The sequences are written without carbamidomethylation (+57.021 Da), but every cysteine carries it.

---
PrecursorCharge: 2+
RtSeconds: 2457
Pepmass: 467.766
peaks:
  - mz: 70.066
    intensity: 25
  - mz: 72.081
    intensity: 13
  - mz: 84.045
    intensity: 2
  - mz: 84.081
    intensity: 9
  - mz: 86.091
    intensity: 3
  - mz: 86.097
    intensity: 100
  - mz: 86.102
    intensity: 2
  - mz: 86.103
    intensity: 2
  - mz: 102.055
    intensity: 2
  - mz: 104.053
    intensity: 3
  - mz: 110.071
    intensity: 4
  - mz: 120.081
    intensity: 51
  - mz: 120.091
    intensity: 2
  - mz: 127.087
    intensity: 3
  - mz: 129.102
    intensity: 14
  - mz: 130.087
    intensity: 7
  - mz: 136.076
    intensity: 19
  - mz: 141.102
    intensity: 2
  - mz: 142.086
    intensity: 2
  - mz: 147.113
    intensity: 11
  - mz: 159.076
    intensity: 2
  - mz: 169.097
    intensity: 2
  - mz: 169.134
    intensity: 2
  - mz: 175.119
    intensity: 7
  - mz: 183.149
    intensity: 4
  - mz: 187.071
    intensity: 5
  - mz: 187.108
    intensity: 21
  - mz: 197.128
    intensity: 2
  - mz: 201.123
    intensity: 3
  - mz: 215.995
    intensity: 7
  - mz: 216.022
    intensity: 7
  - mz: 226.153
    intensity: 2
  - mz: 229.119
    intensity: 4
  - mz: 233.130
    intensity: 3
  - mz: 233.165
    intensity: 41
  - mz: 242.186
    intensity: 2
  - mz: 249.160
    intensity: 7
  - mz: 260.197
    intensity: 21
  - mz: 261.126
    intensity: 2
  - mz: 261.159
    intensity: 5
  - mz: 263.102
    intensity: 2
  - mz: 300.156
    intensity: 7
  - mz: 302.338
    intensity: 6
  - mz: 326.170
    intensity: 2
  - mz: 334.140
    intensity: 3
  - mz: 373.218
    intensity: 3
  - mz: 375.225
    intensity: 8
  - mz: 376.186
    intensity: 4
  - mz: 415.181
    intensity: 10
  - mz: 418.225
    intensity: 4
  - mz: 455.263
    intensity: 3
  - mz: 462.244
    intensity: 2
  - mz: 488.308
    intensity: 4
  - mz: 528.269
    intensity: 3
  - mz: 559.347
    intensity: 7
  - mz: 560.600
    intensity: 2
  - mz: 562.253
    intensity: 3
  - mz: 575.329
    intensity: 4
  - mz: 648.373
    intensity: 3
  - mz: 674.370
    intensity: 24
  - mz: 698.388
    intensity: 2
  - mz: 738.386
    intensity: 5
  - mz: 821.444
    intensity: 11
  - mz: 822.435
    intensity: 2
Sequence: LFDALDLK
Confidence in the match: secure
Close rivals: nothing close
PTMs: none
Theoretical neutral mass: 933.5171 Da
Matched intensity: 65%
Bond coverage: 7 of 7
Neutral mass: 933.517 Da
Assignments: 147.113: y1, 260.197: y2, 375.225: y3, 488.308: y4, 559.347: y5, 674.370: y6, 821.444: y7, 261.159: b2, 376.186: b3, 129.102: y1-H2O, 130.087: y1-NH3, 242.186: y2-H2O, 233.165: a2, 159.076: int. DA-CO, 187.071: int. DA, 201.123: int. LD-CO, 229.119: int. LD, 263.102: int. FD, 300.156: int. DAL, 334.140: int. FDA, 415.181: int. DALD, 84.081: imm. K-NH3, 86.097: imm. L/I, 120.081: imm. F

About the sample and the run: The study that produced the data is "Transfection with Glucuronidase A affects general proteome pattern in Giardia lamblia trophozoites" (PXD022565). Sample species: Giardia duodenalis assemblage B. The study tests how stable transfection with a plasmid expressing a foreign gene (E. coli glucuronidase A, GusA, with a puromycin resistance marker) changes the whole proteome of Giardia lamblia WBC6 trophozoites. Untransfected and GusA-transfected trophozoites were compared by label-free shotgun proteomics with three biological replicates each and three repeat injections. Experimental condition: strain: WBC6; material: trophozoites; genotype: wild type (untransfected); medium: modified TYI-S-33. enzyme=trypsin. Acquisition: HCD on Q Exactive HF.